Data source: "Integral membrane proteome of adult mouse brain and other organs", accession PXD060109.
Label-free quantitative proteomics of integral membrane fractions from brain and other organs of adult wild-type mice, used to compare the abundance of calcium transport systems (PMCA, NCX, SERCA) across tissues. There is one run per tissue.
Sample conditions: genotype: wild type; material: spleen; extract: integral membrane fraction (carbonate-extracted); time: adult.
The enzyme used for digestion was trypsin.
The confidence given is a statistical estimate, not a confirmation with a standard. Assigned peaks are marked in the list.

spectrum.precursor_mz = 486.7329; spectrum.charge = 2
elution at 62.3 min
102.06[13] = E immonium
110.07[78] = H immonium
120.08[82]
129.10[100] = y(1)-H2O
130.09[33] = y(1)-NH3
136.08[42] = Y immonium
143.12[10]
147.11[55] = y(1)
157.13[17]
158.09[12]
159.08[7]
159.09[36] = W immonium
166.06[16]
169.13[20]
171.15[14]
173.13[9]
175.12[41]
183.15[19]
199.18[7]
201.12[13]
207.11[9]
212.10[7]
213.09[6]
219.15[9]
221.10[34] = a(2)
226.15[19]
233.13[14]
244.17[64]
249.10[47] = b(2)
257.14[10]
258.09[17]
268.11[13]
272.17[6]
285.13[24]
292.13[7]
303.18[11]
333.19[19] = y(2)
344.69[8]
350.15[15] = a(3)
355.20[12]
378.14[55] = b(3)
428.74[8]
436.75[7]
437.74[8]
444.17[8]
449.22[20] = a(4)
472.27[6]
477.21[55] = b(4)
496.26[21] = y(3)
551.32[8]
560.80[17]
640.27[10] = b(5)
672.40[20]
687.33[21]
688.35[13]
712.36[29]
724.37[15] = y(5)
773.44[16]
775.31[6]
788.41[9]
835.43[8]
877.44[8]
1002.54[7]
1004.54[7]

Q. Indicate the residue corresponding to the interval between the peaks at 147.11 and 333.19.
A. A difference of 186.08 is observed; it matches tryptophan (W), residue mass 186.08.

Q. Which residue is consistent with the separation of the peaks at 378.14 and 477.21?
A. They sit 99.07 apart, and that matches valine (V) (residue mass 99.07).

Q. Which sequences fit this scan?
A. [-17.0265]-QHEVYWK 99%